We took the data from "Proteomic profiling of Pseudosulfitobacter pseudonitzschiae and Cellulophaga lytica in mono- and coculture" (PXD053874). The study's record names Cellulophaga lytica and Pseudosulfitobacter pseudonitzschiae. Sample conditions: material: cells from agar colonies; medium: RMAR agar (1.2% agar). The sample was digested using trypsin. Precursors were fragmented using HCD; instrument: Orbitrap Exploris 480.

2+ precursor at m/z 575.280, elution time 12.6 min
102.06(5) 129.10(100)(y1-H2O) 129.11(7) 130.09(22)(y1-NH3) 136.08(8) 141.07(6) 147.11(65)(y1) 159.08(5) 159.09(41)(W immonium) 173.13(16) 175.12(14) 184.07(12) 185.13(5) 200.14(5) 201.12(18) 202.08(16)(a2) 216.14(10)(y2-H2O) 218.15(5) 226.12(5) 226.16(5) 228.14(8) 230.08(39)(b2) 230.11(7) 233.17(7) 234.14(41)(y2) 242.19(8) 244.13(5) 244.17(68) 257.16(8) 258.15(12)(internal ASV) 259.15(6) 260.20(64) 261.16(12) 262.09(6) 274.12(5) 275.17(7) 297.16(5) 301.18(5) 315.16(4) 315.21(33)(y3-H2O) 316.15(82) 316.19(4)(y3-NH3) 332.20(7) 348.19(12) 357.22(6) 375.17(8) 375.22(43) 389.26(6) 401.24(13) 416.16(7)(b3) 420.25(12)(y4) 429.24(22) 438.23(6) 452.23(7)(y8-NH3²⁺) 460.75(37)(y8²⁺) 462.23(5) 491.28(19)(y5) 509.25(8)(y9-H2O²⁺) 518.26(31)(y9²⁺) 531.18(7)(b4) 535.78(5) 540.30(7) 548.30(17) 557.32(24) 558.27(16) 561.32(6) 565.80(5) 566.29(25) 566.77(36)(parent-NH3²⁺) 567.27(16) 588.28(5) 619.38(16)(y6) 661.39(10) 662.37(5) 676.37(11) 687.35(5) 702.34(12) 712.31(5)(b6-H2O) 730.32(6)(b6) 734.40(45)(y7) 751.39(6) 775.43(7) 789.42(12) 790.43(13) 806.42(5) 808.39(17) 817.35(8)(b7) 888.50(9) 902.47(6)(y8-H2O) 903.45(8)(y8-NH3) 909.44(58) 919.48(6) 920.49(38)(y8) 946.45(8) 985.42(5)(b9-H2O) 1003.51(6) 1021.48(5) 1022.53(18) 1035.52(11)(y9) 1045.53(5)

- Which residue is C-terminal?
  It is lysine (K).

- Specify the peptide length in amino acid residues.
  Length: 10 residues.

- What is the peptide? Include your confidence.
  NDWDKASVSK, probability 0.99

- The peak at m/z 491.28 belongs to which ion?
  At m/z 491.28 the ion is y5, which denotes the last 5 residues (ASVSK), charge 1+.

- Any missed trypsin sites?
  It contains 1, located after K5.